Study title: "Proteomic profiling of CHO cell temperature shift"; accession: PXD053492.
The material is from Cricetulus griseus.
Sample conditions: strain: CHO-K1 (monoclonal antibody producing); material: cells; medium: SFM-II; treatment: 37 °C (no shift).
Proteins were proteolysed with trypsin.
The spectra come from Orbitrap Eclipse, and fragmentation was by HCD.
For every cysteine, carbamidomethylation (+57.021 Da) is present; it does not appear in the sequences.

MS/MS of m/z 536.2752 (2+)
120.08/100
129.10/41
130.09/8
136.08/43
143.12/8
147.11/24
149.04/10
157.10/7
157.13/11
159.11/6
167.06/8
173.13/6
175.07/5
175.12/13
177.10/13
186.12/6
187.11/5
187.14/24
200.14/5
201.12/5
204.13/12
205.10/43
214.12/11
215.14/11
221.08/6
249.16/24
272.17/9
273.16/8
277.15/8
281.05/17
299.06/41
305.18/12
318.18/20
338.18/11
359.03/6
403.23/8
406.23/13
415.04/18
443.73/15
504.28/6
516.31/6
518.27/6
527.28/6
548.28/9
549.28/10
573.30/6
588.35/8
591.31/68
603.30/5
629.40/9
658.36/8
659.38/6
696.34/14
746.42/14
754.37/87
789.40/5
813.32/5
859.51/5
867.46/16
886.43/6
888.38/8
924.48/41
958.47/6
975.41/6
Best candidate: FGLYGQTTGK
Probability: 0.99
PTMs: none
Mass error: -3.6 ppm
Matched intensity: 59%
Bonds covered: 8 of 9
Termini: one end was not made by the enzyme
Order taken from the database: G5-Q6
Marked peaks: 120.08 immonium F; 129.10 y1-H2O; 130.09 y1-NH3; 136.08 immonium Y; 147.11 y1; 177.10 a2; 186.12 y2-H2O; 187.11 y2-NH3; 204.13 y2; 205.10 b2; 249.16 internal LY-CO; 277.15 internal LY; 305.18 y3; 318.18 b3; 406.23 y4; 527.28 precursor-H2O^2+; 573.30 y6-H2O; 591.31 y6; 754.37 y7; 867.46 y8; 924.48 y9